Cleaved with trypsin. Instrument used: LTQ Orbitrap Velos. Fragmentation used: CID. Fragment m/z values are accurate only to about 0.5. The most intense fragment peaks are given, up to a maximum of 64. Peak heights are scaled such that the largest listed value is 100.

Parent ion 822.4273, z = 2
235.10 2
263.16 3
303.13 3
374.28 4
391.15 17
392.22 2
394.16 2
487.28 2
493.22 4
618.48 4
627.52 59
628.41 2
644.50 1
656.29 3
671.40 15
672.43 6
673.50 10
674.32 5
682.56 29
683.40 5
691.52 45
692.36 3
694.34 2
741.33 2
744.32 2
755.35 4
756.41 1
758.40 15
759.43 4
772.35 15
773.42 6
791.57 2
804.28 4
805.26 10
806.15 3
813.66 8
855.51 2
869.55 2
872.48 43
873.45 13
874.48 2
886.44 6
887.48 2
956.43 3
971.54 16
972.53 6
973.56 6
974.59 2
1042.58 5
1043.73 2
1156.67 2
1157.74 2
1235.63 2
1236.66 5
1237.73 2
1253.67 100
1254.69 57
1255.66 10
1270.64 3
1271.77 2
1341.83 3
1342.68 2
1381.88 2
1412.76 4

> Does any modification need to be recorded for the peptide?
No, none to report.

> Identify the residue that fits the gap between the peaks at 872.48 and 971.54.
The match is valine (V): gap 99.06, residue mass 99.07.

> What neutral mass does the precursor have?
Result 1642.840 Da; calc: (m/z − 1.00728) × 2.

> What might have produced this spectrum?
YVQPNAVNSPSLAAGR
Confidence: near certain

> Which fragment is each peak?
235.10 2 n/a
263.16 3 b2
303.13 3 y3
374.28 4 n/a
391.15 17 b3
392.22 2 b3 iso1
394.16 2 n/a
487.28 2 y5
493.22 4 n/a
618.48 4 y13-H2O++
627.52 59 y13++
628.41 2 n/a
644.50 1 n/a
656.29 3 b6-NH3
671.40 15 y7
672.43 6 y7 iso1
673.50 10 b6
674.32 5 b6 iso1
682.56 29 y14-H2O++
683.40 5 n/a
691.52 45 y14++
692.36 3 n/a
694.34 2 n/a
741.33 2 n/a
744.32 2 n/a
755.35 4 b7-NH3
756.41 1 b7-NH3 iso1
758.40 15 y8
759.43 4 y8 iso1
772.35 15 b7
773.42 6 b7 iso1
791.57 2 n/a
804.28 4 n/a
805.26 10 n/a
806.15 3 n/a
813.66 8 precursor-H2O++
855.51 2 n/a
869.55 2 b8-NH3
872.48 43 y9
873.45 13 y9 iso1
874.48 2 n/a
886.44 6 b8
887.48 2 b8 iso1
956.43 3 b9-NH3
971.54 16 y10
972.53 6 y10 iso1
973.56 6 n/a
974.59 2 n/a
1042.58 5 n/a
1043.73 2 n/a
1156.67 2 n/a
1157.74 2 b11
1235.63 2 y13-H2O
1236.66 5 y13-NH3
1237.73 2 y13-NH3 iso1
1253.67 100 y13
1254.69 57 y13 iso1
1255.66 10 n/a
1270.64 3 b12
1271.77 2 b12 iso1
1341.83 3 b13
1342.68 2 b13 iso1
1381.88 2 n/a
1412.76 4 b14

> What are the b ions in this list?
b2, b3, b6, b7, b8, b11, b12, b13 and b14.